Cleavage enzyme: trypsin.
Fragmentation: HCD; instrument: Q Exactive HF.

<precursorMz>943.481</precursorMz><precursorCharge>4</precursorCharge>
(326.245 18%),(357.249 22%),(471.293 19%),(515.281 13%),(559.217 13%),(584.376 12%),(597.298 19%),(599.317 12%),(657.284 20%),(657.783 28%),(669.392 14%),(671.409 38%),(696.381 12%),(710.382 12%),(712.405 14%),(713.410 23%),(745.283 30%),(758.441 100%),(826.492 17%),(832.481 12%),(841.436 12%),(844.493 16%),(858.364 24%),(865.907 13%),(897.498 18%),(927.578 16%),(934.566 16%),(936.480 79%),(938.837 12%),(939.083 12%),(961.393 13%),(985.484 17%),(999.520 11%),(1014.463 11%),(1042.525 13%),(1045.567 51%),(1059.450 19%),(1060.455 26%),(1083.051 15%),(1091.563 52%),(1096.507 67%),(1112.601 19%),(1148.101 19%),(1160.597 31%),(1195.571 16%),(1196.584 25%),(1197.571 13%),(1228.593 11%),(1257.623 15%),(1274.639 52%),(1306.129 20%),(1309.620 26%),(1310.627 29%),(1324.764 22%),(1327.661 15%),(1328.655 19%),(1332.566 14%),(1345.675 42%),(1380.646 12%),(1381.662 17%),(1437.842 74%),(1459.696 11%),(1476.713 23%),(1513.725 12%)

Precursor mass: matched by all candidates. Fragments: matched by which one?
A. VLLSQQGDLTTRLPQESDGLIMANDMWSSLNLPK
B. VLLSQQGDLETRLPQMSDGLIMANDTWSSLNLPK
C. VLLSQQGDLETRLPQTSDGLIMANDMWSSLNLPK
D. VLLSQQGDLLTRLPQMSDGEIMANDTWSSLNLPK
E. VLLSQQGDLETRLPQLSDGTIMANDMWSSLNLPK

D. The b and y ions that match come to 9 for A, 15 for B, 8 for C, 18 for D and 8 for E.

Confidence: secure
Fragment assignments: {"326.25": "b3+", "357.25": "y3+", "471.29": "y4+", "559.22": "internal-PQMSD", "584.38": "y5+", "669.39": "b6+", "671.41": "y6+", "758.44": "y7+", "841.44": "b8+", "897.50": "b16++", "1045.57": "y9+", "1083.05": "b20-NH3++", "1091.56": "b20++", "1148.10": "b21++", "1160.60": "y10+", "1274.64": "y11+", "1324.76": "b12+", "1327.66": "y12-H2O+", "1328.66": "y12-NH3+", "1345.68": "y12+", "1437.84": "b13+", "1459.70": "y13-NH3+", "1476.71": "y13+"}